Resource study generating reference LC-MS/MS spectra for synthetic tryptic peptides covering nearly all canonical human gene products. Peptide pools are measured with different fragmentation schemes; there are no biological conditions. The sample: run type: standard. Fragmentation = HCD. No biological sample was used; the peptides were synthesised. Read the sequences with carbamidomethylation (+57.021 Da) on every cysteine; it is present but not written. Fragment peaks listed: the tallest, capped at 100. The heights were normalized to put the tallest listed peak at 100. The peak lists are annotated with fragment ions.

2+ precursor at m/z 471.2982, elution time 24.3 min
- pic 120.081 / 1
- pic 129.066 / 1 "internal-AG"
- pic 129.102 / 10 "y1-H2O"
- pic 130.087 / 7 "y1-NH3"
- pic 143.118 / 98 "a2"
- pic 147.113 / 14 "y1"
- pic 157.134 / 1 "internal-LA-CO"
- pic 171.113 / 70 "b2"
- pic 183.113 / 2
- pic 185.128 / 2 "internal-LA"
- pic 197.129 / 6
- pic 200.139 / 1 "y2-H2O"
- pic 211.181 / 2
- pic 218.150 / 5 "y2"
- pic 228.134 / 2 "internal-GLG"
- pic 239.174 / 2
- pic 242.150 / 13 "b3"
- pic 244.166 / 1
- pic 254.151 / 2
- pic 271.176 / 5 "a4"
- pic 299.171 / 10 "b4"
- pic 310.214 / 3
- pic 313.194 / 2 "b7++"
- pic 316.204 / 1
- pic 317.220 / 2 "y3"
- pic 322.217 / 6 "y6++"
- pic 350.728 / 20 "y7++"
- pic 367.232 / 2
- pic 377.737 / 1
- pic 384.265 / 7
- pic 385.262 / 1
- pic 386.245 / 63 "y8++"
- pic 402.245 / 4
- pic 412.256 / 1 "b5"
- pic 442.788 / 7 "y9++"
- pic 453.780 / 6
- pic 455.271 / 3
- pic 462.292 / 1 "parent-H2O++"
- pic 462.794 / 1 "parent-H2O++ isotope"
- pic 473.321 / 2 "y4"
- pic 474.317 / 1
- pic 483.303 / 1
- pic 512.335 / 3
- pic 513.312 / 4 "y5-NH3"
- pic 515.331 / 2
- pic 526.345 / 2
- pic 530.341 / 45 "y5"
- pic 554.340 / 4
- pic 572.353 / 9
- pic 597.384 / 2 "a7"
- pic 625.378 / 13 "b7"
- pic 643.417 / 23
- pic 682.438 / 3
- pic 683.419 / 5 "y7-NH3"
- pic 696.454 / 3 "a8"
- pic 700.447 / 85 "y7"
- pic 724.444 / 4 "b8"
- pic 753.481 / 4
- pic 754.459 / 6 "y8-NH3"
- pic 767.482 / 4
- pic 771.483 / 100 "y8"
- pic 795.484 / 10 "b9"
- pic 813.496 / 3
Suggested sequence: GLAGLGRVAK - 0.99
Mods: none
Formula: C41H76N14O11
Residues whose order the peaks leave open: none